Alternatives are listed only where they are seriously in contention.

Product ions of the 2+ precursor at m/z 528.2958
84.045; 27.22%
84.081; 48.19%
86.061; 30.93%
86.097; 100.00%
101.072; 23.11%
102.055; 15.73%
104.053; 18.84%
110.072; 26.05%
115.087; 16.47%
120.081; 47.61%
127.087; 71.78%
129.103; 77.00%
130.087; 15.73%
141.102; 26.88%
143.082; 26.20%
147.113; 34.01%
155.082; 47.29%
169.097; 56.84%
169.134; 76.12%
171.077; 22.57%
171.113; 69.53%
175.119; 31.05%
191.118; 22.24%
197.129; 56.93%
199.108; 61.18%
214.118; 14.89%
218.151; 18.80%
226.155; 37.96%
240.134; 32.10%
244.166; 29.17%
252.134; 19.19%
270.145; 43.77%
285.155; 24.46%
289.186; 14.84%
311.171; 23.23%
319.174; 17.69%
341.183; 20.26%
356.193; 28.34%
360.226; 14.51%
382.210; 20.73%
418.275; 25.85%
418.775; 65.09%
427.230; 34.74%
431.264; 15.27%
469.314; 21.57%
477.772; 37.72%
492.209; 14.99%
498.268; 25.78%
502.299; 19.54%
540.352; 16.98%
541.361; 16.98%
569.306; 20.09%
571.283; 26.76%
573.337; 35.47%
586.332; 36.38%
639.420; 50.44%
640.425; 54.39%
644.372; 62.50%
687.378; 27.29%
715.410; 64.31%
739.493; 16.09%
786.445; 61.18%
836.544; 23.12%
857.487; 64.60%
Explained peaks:
84.081 immonium K-NH3
129.103 y1-H2O+
130.087 y1-NH3+
147.113 y1+
171.113 a2+
199.108 b2+
214.118 internal AAA
218.151 y2+
240.134 internal PAA
252.134 b3-H2O+
270.145 b3+
285.155 internal AAAA
289.186 y3+
311.171 internal PAAA
341.183 b4+
360.226 y4+
382.210 internal PAAAA
431.264 y5+
477.772 y12++
502.299 y6+
573.337 y7+
644.372 y8+
715.410 y9+
786.445 y10+
857.487 y11+
Assignment: TPAAAAAAAAAAK 99%
Formula: C45H78N14O15 | Monoisotopic mass: 1054.5771 Da | Precursor error: -0.1 ppm | Backbone bonds with an ion: 12 of 12 | Source protein: Elastin (ELN, P15502) | Observed mass: 1054.577 Da | Order taken from the database: none

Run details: The specimen is from Homo sapiens. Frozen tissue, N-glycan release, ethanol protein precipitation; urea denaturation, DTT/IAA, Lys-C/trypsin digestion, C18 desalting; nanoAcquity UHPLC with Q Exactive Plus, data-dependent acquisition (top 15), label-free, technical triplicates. Conditions of this sample: material: lung tissue; clinical group: adjacent non-malignant lung tissue; method: nanoLC-MS/MS, Q Exactive Plus, data-dependent, label-free. Tandem mass spectra were obtained by HCD.